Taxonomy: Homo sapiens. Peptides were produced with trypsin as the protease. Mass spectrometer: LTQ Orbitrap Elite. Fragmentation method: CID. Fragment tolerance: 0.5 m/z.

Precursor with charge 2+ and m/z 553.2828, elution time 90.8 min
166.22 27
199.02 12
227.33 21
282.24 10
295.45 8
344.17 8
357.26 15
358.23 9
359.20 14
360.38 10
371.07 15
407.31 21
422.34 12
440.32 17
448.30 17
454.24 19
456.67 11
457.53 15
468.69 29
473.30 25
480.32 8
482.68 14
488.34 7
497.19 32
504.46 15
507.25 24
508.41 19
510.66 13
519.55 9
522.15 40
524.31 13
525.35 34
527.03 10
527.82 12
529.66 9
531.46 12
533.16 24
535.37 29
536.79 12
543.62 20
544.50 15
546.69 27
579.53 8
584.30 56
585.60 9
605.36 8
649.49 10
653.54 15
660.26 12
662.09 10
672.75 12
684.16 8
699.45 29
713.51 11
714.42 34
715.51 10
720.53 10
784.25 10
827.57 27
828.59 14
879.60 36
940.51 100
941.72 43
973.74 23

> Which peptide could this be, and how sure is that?
1. LIPEMDQIF: 0.99

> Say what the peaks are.
- y1, 166.22
- y3, 407.31
- y4, 522.15
- y5, 653.54
- y7, 879.60
- b2, 227.33
- b5, 584.30
- b6, 699.45
- b7, 827.57
- b8, 940.51
- b7 13C, 828.59

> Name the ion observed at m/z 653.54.
The m/z 653.54 peak is y5, meaning the last 5 residues (MDQIF), charge 1+.